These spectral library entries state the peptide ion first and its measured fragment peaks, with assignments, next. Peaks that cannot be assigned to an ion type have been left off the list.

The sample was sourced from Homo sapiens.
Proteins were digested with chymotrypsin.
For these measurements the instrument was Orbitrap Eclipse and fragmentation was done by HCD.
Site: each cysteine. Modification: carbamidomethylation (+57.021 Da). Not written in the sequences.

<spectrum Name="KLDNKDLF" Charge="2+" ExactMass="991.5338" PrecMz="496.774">
<mass_to_charge>120.081 166.086 279.170 349.180 357.213 357.694 414.238 454.228 471.259 473.199 488.271 618.335 636.340 696.368 697.359 714.377 751.367 864.448</mass_to_charge>
<int>100 99 24 32 22 44 34 24 33 30 27 47 22 50 46 67 34 27</int>
<ion>"imm. F" "y1" "y2" "b6-NH3++" "b3" "b6++" "b7++" "b4-NH3" "b4" "internal-DNKD" "parent-NH3++" "y5-H2O" "y5" "b6-H2O" "b6-NH3" "b6" "y6" "y7"</ion>
</spectrum>
ID confidence: confident

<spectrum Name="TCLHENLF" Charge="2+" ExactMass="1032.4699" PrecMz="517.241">
<mass_to_charge>120.080 166.086 234.091 251.150 262.086 267.108 279.171 363.142 378.161 380.193 381.153 484.234 494.237 512.230 613.276 641.273 659.313 727.320 737.303 738.293 755.317 840.404 868.398 915.405</mass_to_charge>
<int>84 75 7 15 16 9 8 5 23 8 13 13 23 19 9 42 6 17 7 10 100 12 29 6</int>
<ion>"imm. F" "y1" "a2" "internal-LH" "b2" "internal-HE" "y2" "internal-HEN-H2O" "b6++" "internal-LHE" "internal-HEN" "a4" "internal-LHEN" "b4" "a5" "b5" "y5" "a6" "b6-H2O" "b6-NH3" "b6" "a7" "b7" "y7-NH3"</ion>
</spectrum>
ID confidence: confident

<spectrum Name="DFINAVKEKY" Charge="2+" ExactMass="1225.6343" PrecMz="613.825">
<mass_to_charge>120.081 136.076 182.081 186.087 228.134 228.171 235.108 263.103 285.156 299.172 310.177 376.187 386.240 398.241 421.209 426.235 428.252 439.223 482.778 485.310 561.269 567.315 666.384 737.420 834.440 851.464 917.473 947.520 964.548</mass_to_charge>
<int>10 14 8 5 8 4 100 50 14 7 10 6 13 4 3 4 5 8 4 5 8 15 13 13 7 37 4 3 13</int>
<ion>"imm. F" "imm. Y" "y1" "internal-NA" "internal-IN" "internal-VK" "a2" "b2" "internal-NAV" "internal-INA" "y2" "b3" "internal-KEK" "internal-INAV" "y3-H2O" "y7++" "internal-AVKE" "y3" "y8++" "internal-VKEK" "b5" "y4" "y5" "y6" "y7-NH3" "y7" "b8" "y8-NH3" "y8"</ion>
</spectrum>
ID confidence: confident

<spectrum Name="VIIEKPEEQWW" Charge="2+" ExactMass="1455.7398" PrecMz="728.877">
<mass_to_charge>159.091 185.165 205.097 213.160 326.245 356.146 391.178 455.287 484.203 670.284 874.377 1002.470 1066.576 1131.522 1227.577 1244.596 1252.663</mass_to_charge>
<int>100 92 36 61 11 9 22 11 25 23 21 18 40 13 10 44 9</int>
<ion>"imm. W" "a2" "y1" "b2" "b3" "internal-PEE" "y2" "b4" "internal-PEEQ" "internal-PEEQW" "y6" "y7" "b9" "y8" "y9-NH3" "y9" "b10"</ion>
</spectrum>
ID confidence: confident

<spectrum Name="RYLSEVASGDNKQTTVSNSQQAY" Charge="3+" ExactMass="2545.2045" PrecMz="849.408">
<mass_to_charge>136.075 182.081 200.103 202.081 216.098 253.118 257.125 271.104 289.114 320.173 344.157 363.167 381.176 415.193 433.257 649.330 715.858 716.354 720.403 724.861 725.362 748.399 766.873 775.389 791.441 816.900 819.436 825.911 866.431 875.442 878.473 888.451 906.468 909.950 963.489 975.980 1010.493 1075.015 1078.516 1083.523 1192.559 1320.647 1448.724</mass_to_charge>
<int>29 70 18 22 28 31 13 13 20 11 17 27 15 13 19 78 33 38 19 27 29 100 12 19 16 20 95 14 22 17 12 11 43 11 21 23 12 13 90 16 65 29 12</int>
<ion>"imm. Y" "y1" "internal-QA" "internal-SN" "internal-SQ" "y2" "internal-QQ" "internal-SNS-H2O" "internal-SNS" "b2" "internal-SQQ" "y3-H2O" "y3" "internal-GDNK" "b3" "b5" "b13-H2O++" "b13-NH3++" "a6" "b13++" "b13++ 13C" "b6" "b14-NH3++" "b14++" "a7" "b15-H2O++" "b7" "b15++" "b16-H2O++" "b16++" "a8" "b8-H2O" "b8" "b17-H2O++" "b9" "b18++" "b19-H2O++" "b20-NH3++" "b10" "b20++" "b11" "b12" "b13"</ion>
</spectrum>
ID confidence: confident

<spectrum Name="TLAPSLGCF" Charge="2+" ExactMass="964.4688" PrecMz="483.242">
<mass_to_charge>120.081 133.043 141.102 157.097 166.086 167.082 169.097 185.092 187.144 190.065 201.124 215.139 218.060 238.119 256.130 280.166 286.176 298.177 308.107 326.117 331.144 355.198 369.214 383.139 452.251 470.262 496.225 515.229 555.351 565.334 583.346 612.372 622.355 640.367 680.307 751.344</mass_to_charge>
<int>62 35 3 4 68 9 4 15 100 8 7 67 28 7 10 20 19 12 9 29 9 18 6 7 11 13 5 8 4 8 7 5 8 5 25 11</int>
<ion>"imm. F" "imm. C(cam)" "internal-AP-CO" "internal-PS-CO" "y1" "internal-PS-H2O" "internal-AP" "internal-PS" "a2" "internal-GC-CO" "internal-SL" "b2" "internal-GC" "internal-APS-H2O" "internal-APS" "internal-PSL-H2O" "b3" "internal-PSL" "y2-H2O" "y2" "internal-LGC" "internal-PSLG" "internal-LAPS" "y3" "b5-H2O" "b5" "y4" "internal-PSLGC" "a6" "b6-H2O" "b6" "a7" "b7-H2O" "b7" "y6" "y7"</ion>
</spectrum>
ID confidence: confident